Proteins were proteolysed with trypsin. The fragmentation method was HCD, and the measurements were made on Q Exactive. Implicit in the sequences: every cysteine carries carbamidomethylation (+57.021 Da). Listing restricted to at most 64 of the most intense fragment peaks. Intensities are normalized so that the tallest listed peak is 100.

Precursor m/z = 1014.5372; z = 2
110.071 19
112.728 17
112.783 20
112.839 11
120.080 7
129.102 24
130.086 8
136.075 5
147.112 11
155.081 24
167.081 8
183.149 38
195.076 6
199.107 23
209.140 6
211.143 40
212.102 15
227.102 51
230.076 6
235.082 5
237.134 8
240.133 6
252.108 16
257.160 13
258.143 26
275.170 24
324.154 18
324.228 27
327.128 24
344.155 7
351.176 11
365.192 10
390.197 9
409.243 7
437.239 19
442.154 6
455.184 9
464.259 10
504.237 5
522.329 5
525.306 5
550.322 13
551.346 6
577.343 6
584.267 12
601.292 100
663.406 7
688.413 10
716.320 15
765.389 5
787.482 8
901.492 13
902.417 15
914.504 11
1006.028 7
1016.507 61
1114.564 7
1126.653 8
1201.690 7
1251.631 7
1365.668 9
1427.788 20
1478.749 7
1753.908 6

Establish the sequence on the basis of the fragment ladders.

Precursor record: m/z 1014.5372 | charge 2+ | neutral mass 2027.060 Da.

y series read C-terminus first; origin at water plus a proton (19.018):
y1 147.112: +128.094 = K
y2 275.170: +128.058 = Q
y3 390.197: +115.027 = D
y4 504.237: +114.040 = N
y5 601.292: +97.055 = P
y6 716.320: +115.028 = D
y? 902.417: +186.097 = a gap that fits W, or S + V (order open)
y? 1114.564: +212.147 = a gap that fits L/I + V (order open)
y? 1251.631: +137.067 = H
y? 1365.668: +114.037 = N
y? 1478.749: +113.081 = L/I
Taking the last y ion from MH+ leaves 549.32 = residues not identified by this step

The b series goes from the N-terminus, and its starting value is a proton (1.007):
b2 227.102: +226.095 = a gap that fits E + P (order open)
b3 324.154: +97.052 = P
b4 437.239: +113.085 = L/I
b5 550.322: +113.083 = L/I
b6 663.406: +113.084 = L/I
b8 914.504: +251.098 = a gap that fits H + N (order open)
b10 1126.653: +212.149 = a gap that fits L/I + V (order open)
b? 1427.788: +301.135 = residues not identified by this step
b? 1753.908: +326.120 = a gap consistent with Y + Y
End of the b ladder to MH+ - H2O: 256.15 = a gap that fits K + Q (order open)

Combined: <226.095>PLLLNH<212.149><186.097>DPNDQK. These steps give only the mass of each gap. Mass does not tell L from I, so L stands for either.

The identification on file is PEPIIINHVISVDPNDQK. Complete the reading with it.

The gap of 226.095 is PE, calculated 226.095.
The gap of 212.149 is VI, calculated 212.152.
The gap of 186.097 is SV, calculated 186.100.
Calculated mass 2027.069 Da; observed 2027.060 Da.

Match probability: 0.99
Peak identities:
m/z 110.07: H immonium
m/z 129.10: y1-H2O
m/z 130.09: y1-NH3
m/z 147.11: y1
m/z 183.15: internal-PI-CO
m/z 199.11: a2
m/z 209.14: internal-HV-CO
m/z 211.14: internal-PI
m/z 212.10: internal-PN
m/z 227.10: b2
m/z 230.08: internal-ND
m/z 237.13: internal-HV
m/z 252.11: internal-NH
m/z 257.16: y2-H2O
m/z 258.14: y2-NH3
m/z 275.17: y2
m/z 324.15: b3
m/z 324.23: internal-PII
m/z 327.13: internal-DPN
m/z 351.18: internal-NHV
m/z 365.19: internal-INH
m/z 390.20: y3
m/z 409.24: a4
m/z 437.24: b4
m/z 442.15: internal-DPND
m/z 455.18: internal-PNDQ
m/z 464.26: internal-INHV
m/z 504.24: y4
m/z 522.33: a5
m/z 550.32: b5
m/z 584.27: y5-NH3
m/z 601.29: y5
m/z 663.41: b6
m/z 688.41: internal-PIIINH
m/z 716.32: y6
m/z 901.49: y16++
m/z 902.42: y8
m/z 914.50: b8
m/z 1006.03: parent-NH3++
m/z 1114.56: y10
m/z 1126.65: b10
m/z 1251.63: y11
m/z 1365.67: y12
m/z 1427.79: b13
m/z 1478.75: y13
m/z 1753.91: b16